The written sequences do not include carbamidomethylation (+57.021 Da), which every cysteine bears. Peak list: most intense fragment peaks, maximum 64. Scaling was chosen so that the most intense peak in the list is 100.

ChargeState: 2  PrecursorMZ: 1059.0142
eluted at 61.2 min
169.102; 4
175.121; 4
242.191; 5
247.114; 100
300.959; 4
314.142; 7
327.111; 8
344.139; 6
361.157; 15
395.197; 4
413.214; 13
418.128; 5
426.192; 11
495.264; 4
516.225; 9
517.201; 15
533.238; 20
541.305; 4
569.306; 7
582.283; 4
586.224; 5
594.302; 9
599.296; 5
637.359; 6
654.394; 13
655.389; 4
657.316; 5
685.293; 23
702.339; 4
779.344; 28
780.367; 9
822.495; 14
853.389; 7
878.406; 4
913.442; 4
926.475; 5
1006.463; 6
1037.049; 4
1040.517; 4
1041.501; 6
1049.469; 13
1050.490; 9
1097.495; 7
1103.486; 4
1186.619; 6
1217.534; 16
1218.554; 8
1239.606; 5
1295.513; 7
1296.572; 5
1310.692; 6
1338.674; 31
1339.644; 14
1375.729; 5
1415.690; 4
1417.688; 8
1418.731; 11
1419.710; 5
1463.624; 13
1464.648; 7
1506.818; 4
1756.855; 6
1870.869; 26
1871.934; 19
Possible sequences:
  LKPDTVPAPCCVPASYNPM	strong, 85%
Mods: only the fixed ones | Chemical formula: C92H145N23O28S3 | Theoretical neutral mass: 2115.9792 Da | Mass error: +16.4 ppm | Bonds covered: 7 of 18 | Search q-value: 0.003 | Taxon: Homo sapiens | Neutral mass: 2116.014 Da | Peptide ends: one end was not made by the enzyme
What each peak is:
  247.114 y(2)
  1338.674 b(12)
  779.344 y(7)
  1870.869 b(17)
  533.238 internal PASYN
  361.157 y(3)
  822.495 b(8)
  654.394 b(6)
  1463.624 y(13)
  1050.490 precursor-17^2
  1417.688 b(13)-18
  1295.513 y(11)
  1756.855 b(16)
  637.359 b(6)-17
  418.128 internal PCC
  242.191 b(2)
  1239.606 b(11)
  878.406 y(8)

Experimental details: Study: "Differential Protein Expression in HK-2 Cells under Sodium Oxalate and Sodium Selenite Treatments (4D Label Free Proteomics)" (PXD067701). Derived from Homo sapiens. Protease used: trypsin. Instrument = Q Exactive; fragmentation = HCD.